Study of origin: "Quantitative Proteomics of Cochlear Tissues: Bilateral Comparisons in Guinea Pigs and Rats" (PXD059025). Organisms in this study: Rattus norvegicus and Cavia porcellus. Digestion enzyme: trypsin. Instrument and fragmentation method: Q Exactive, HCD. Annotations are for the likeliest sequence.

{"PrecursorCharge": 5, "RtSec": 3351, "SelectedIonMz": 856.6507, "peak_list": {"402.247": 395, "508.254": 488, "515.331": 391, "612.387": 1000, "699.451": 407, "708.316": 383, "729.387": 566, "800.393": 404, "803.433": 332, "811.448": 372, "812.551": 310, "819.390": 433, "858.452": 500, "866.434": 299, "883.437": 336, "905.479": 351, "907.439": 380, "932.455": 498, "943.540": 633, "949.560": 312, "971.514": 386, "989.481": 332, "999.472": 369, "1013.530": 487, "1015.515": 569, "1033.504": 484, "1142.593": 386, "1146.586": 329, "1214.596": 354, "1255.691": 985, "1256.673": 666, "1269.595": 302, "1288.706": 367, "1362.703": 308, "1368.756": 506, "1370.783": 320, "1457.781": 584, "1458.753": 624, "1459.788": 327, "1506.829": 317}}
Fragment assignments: 515.331 y5, 612.387 y6, 708.316 b12 2+, 943.540 y17 2+, 1142.593 y10, 1255.691 y11, 1368.756 y12
Top hit: TPPNFQSHDYVELAFEQQVYPIAVHILETYHPGAVIR (confidence 60%)